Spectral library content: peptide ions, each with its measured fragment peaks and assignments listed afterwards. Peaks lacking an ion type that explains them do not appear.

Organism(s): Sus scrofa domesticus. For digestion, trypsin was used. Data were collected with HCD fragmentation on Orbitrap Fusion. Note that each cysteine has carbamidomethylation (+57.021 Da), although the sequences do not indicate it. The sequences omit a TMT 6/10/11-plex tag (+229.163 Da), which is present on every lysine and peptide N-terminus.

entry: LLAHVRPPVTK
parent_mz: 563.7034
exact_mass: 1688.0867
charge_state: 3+
ions:
  - mz: 230.170
    intensity: 100.0
    assignment: "cleaved tag"
  - mz: 376.276
    intensity: 54.4
    assignment: "y1"
  - mz: 110.071
    intensity: 45.9
    assignment: "imm. H"
  - mz: 504.335
    intensity: 28.9
    assignment: "y7-H2O 2+"
  - mz: 770.496
    intensity: 13.4
    assignment: "y5"
  - mz: 477.323
    intensity: 9.9
    assignment: "y2"
  - mz: 527.375
    intensity: 9.2
    assignment: "b3"
  - mz: 343.254
    intensity: 6.8
    assignment: "b1"
  - mz: 673.445
    intensity: 5.1
    assignment: "y4"
Estimated confidence: 0.99

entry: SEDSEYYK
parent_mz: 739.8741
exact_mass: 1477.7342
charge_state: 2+
ions:
  - mz: 230.170
    intensity: 100.0
    assignment: "cleaved tag"
  - mz: 561.272
    intensity: 42.9
    assignment: "b3"
  - mz: 918.475
    intensity: 32.2
    assignment: "y5"
  - mz: 777.346
    intensity: 31.5
    assignment: "b5"
  - mz: 376.276
    intensity: 26.4
    assignment: "y1"
  - mz: 940.409
    intensity: 20.8
    assignment: "b6"
  - mz: 702.401
    intensity: 19.7
    assignment: "y3"
  - mz: 730.869
    intensity: 15.0
    assignment: "p-H2O 2+"
  - mz: 539.339
    intensity: 14.6
    assignment: "y2"
  - mz: 749.353
    intensity: 13.1
    assignment: "a5"
  - mz: 317.201
    intensity: 11.9
    assignment: "b1"
  - mz: 136.075
    intensity: 10.7
    assignment: "imm. Y"
  - mz: 648.307
    intensity: 10.6
    assignment: "b4"
  - mz: 1033.502
    intensity: 9.1
    assignment: "y6"
  - mz: 831.443
    intensity: 8.5
    assignment: "y4"
  - mz: 446.245
    intensity: 7.6
    assignment: "b2"
  - mz: 912.413
    intensity: 6.2
    assignment: "a6"
  - mz: 418.250
    intensity: 6.2
    assignment: "a2"
  - mz: 1103.468
    intensity: 6.2
    assignment: "b7"
Estimated confidence: 0.99

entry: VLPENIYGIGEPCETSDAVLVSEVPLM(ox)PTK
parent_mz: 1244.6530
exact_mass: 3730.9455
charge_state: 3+
ions:
  - mz: 574.375
    intensity: 100.0
    assignment: "y3"
  - mz: 867.548
    intensity: 90.7
    assignment: "a6"
  - mz: 931.545
    intensity: 68.7
    assignment: "y6"
  - mz: 442.322
    intensity: 36.2
    assignment: "b2"
  - mz: 690.238
    intensity: 27.6
    assignment: "PCETSD internal"
  - mz: 1228.708
    intensity: 27.5
    assignment: "b9"
  - mz: 782.459
    intensity: 27.0
    assignment: "b5"
  - mz: 895.542
    intensity: 26.8
    assignment: "b6"
  - mz: 387.132
    intensity: 26.6
    assignment: "EPC internal"
  - mz: 230.170
    intensity: 25.4
    assignment: "cleaved tag"
  - mz: 1058.605
    intensity: 24.9
    assignment: "b7"
  - mz: 1414.776
    intensity: 23.8
    assignment: "b11"
  - mz: 376.275
    intensity: 23.8
    assignment: "y1"
  - mz: 657.411
    intensity: 20.9
    assignment: "y4-CH4SO"
  - mz: 1115.623
    intensity: 18.7
    assignment: "b8"
  - mz: 488.180
    intensity: 15.3
    assignment: "PCET internal"
  - mz: 258.090
    intensity: 14.9
    assignment: "PC internal"
  - mz: 329.238
    intensity: 12.8
    assignment: "b1"
  - mz: 358.178
    intensity: 12.3
    assignment: "PLM(ox) internal"
  - mz: 966.617
    intensity: 11.0
    assignment: "y7-CH4SO"
  - mz: 721.408
    intensity: 9.6
    assignment: "y4"
  - mz: 211.143
    intensity: 8.8
    assignment: "LP internal"
  - mz: 1030.616
    intensity: 8.3
    assignment: "y7"
  - mz: 668.414
    intensity: 6.8
    assignment: "b4"
  - mz: 183.148
    intensity: 6.5
    assignment: "LP-CO internal"
  - mz: 316.150
    intensity: 5.5
    assignment: "VSE internal"
  - mz: 1285.725
    intensity: 5.4
    assignment: "b10"
  - mz: 361.209
    intensity: 5.2
    assignment: "y4 2+"
  - mz: 466.276
    intensity: 5.2
    assignment: "y6 2+"
  - mz: 227.102
    intensity: 4.7
    assignment: "PE internal"
  - mz: 770.495
    intensity: 4.6
    assignment: "y5-CH4SO"
  - mz: 217.081
    intensity: 4.6
    assignment: "SE internal"
  - mz: 301.243
    intensity: 4.6
    assignment: "a1"
  - mz: 477.324
    intensity: 4.5
    assignment: "y2"
  - mz: 136.076
    intensity: 4.1
    assignment: "imm. Y"
  - mz: 1095.657
    intensity: 3.9
    assignment: "y8-CH4SO"
  - mz: 1159.649
    intensity: 3.8
    assignment: "y8"
Estimated confidence: 0.99

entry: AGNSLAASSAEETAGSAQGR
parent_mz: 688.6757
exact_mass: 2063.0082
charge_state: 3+
ions:
  - mz: 559.303
    intensity: 100.0
    assignment: "b4"
  - mz: 575.289
    intensity: 95.6
    assignment: "y6"
  - mz: 672.387
    intensity: 89.2
    assignment: "b5"
  - mz: 743.424
    intensity: 86.5
    assignment: "b6"
  - mz: 747.373
    intensity: 70.3
    assignment: "y8"
  - mz: 646.326
    intensity: 63.9
    assignment: "y7"
  - mz: 814.461
    intensity: 51.8
    assignment: "b7"
  - mz: 876.416
    intensity: 44.6
    assignment: "y9"
  - mz: 1005.459
    intensity: 41.7
    assignment: "y10"
  - mz: 230.170
    intensity: 35.8
    assignment: "cleaved tag"
  - mz: 901.492
    intensity: 24.9
    assignment: "b8"
  - mz: 175.118
    intensity: 24.1
    assignment: "y1"
  - mz: 232.140
    intensity: 18.0
    assignment: "y2"
  - mz: 541.292
    intensity: 17.3
    assignment: "b4-H2O"
  - mz: 970.515
    intensity: 17.3
    assignment: "b9-H2O"
  - mz: 518.268
    intensity: 16.3
    assignment: "y5"
  - mz: 988.527
    intensity: 16.1
    assignment: "b9"
  - mz: 431.236
    intensity: 15.5
    assignment: "y4"
  - mz: 159.076
    intensity: 14.4
    assignment: "AS internal"
  - mz: 360.198
    intensity: 13.4
    assignment: "y3"
  - mz: 1076.493
    intensity: 13.1
    assignment: "y11"
  - mz: 644.393
    intensity: 13.0
    assignment: "a5"
  - mz: 201.087
    intensity: 12.8
    assignment: "AE internal"
  - mz: 472.270
    intensity: 12.7
    assignment: "b3"
  - mz: 858.408
    intensity: 12.5
    assignment: "y9-H2O"
  - mz: 531.308
    intensity: 11.7
    assignment: "a4"
  - mz: 1059.561
    intensity: 11.5
    assignment: "b10"
  - mz: 883.482
    intensity: 11.5
    assignment: "b8-H2O"
  - mz: 259.092
    intensity: 11.1
    assignment: "EE internal"
  - mz: 158.092
    intensity: 10.5
    assignment: "y1-NH3"
  - mz: 173.092
    intensity: 10.2
    assignment: "TA internal"
  - mz: 987.449
    intensity: 10.0
    assignment: "y10-H2O"
  - mz: 1250.556
    intensity: 9.0
    assignment: "y13"
  - mz: 241.081
    intensity: 7.6
    assignment: "EE-H2O internal"
  - mz: 1188.603
    intensity: 7.5
    assignment: "b11"
  - mz: 715.429
    intensity: 7.4
    assignment: "a6"
  - mz: 1163.526
    intensity: 7.3
    assignment: "y12"
Estimated confidence: 0.99